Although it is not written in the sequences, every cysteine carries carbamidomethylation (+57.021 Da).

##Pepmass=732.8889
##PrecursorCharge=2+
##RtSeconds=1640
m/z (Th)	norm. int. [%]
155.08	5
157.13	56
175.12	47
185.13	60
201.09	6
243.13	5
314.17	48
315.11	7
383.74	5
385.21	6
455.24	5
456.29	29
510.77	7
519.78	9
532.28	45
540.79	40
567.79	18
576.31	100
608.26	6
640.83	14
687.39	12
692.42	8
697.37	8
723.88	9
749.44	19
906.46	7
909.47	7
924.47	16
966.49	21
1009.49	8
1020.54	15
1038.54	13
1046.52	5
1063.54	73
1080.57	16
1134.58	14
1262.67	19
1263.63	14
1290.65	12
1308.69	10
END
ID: ALEAPGCGPRPLAR
Estimated probability: 0.99
Formula: C62H105N21O18S
Calculated mass: 1463.7667 Da
Bond coverage: 7 of 13
Measured neutral mass: 1463.763 Da
Annotated peaks: 175.12 is y1, 456.29 is y4, 383.74 is y7^2, 1080.57 is y10, 540.79 is y10^2, 576.31 is y11^2, 640.83 is y12^2, 697.37 is y13^2, 185.13 is b2, 314.17 is b3, 385.21 is b4, 1009.49 is b10, 1290.65 is b13, 692.42 is y6-17, 749.44 is y7-17, 909.47 is y8-17, 455.24 is y8-17^2, 966.49 is y9-17, 1063.54 is y10-17, 532.28 is y10-17^2, 1134.58 is y11-17, 567.79 is y11-17^2, 1263.63 is y12-17, 157.13 is a2, 1262.67 is a13, 723.88 is precursor-18^2, 155.08 is internal PG, 201.09 is internal EA, 243.13 is internal LE, 315.11 is internal PGC

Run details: Recorded for this sample: run type: standard. The fragments were produced by HCD. Origin: chemical peptide synthesis.